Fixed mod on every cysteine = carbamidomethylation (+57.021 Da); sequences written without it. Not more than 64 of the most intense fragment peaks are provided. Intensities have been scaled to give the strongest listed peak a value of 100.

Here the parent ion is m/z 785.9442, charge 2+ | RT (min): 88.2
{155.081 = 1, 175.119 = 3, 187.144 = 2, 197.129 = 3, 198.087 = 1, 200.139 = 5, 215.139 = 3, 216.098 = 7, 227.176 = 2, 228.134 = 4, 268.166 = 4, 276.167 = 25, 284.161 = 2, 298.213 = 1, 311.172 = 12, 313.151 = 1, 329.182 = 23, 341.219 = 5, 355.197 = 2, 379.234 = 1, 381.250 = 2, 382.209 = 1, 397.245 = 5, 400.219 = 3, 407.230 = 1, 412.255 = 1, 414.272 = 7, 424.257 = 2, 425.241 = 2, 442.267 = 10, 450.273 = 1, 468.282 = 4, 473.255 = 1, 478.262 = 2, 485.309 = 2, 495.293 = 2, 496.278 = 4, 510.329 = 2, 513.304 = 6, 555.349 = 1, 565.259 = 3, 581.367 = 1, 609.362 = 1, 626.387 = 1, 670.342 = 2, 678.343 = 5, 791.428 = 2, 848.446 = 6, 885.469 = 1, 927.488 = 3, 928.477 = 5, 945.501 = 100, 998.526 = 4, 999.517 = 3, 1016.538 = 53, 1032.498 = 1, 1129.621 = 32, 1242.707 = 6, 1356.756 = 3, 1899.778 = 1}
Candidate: ITNLLAPGILSSDTR
P(correct): 0.99
Other possibilities: none found
PTMs: none; Molecular formula: C68H119N19O23; Calculated monoisotopic mass: 1569.8726 Da; Precursor mass error: +0.8 ppm; Backbone bonds with an ion: 11 of 14; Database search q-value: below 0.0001
Assignments:
945.501 → y_9
1016.538 → y_10
1129.621 → y_11
276.167 → y_2
329.182 → b_3
311.172 → b_3-H2O
442.267 → b_4
216.098 → int TN
414.272 → a_4
848.446 → y_8
1242.707 → y_12
341.219 → int NLL
678.343 → y_6
928.477 → y_9-NH3
200.139 → int NL-CO
468.282 → int PGILS
998.526 → y_10-H2O
228.134 → int NL
268.166 → int PGI
927.488 → y_9-H2O
1356.756 → y_13
175.119 → y_1
565.259 → y_5
999.517 → y_10-NH3
197.129 → b_2-H2O
215.139 → b_2
425.241 → b_4-NH3
227.176 → int LL
381.250 → int PGIL
791.428 → y_7
424.257 → b_4-H2O
187.144 → a_2
412.255 → int NLLA
626.387 → b_6
555.349 → b_5
298.213 → int LLA
609.362 → b_6-NH3
155.081 → int PG
473.255 → y_9++
198.087 → int TN-H2O

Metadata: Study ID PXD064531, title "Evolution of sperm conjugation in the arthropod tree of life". Proteins were digested with trypsin. The measurements were made on Orbitrap Fusion Lumos.